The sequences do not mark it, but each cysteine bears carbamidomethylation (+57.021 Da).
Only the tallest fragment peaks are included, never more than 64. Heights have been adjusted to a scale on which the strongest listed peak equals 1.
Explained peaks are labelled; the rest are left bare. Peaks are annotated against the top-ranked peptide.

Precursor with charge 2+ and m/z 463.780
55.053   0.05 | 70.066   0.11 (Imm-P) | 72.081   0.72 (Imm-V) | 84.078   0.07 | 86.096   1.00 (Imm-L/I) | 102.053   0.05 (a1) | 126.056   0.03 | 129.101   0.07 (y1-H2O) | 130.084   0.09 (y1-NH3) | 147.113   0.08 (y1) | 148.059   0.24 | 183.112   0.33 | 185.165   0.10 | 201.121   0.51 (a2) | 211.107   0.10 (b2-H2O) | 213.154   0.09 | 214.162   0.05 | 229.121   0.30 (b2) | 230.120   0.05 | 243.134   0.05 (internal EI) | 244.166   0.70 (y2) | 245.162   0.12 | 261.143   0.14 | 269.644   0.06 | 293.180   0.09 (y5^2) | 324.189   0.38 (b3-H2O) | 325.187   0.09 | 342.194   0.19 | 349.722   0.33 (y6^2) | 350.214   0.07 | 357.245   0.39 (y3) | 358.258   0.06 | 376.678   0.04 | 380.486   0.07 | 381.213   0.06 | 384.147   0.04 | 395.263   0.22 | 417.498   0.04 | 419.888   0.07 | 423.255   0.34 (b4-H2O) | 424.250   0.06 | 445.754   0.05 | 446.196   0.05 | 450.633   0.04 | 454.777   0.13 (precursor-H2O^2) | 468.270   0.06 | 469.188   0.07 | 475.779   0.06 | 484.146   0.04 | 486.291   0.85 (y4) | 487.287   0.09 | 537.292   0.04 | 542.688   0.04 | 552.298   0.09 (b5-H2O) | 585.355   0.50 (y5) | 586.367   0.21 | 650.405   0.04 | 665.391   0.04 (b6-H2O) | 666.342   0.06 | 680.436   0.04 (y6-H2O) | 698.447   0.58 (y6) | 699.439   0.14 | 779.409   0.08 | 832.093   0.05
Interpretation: EVLVEIPK, probability 0.99
Modified residues: none | Molecular formula: C43H75N9O13 | Bond coverage: 6 of 7 | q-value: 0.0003 | Protein match: AAA family ATPase (aaa, I3R764) | Protein positions: 451-458 | Species: Haloferax mediterranei

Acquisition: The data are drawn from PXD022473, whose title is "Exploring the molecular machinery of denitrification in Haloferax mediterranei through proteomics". This sample is of Haloferax mediterranei ATCC 33500 origin. The sample: strain: R-4 (ATCC 33500); material: membrane fraction (detergent micelles); genotype: wild type; treatment: anaerobic with 50 mM nitrate (denitrifying); time: 6 days anaerobic incubation; medium: 20% salt water with 0.5% yeast extract; extract: Triton X-100 solubilised membrane proteins; method: reversed-phase peptide LC, positive ESI QTOF, Auto MS/MS. Digestion was done with trypsin. Spectra were acquired by CID fragmentation.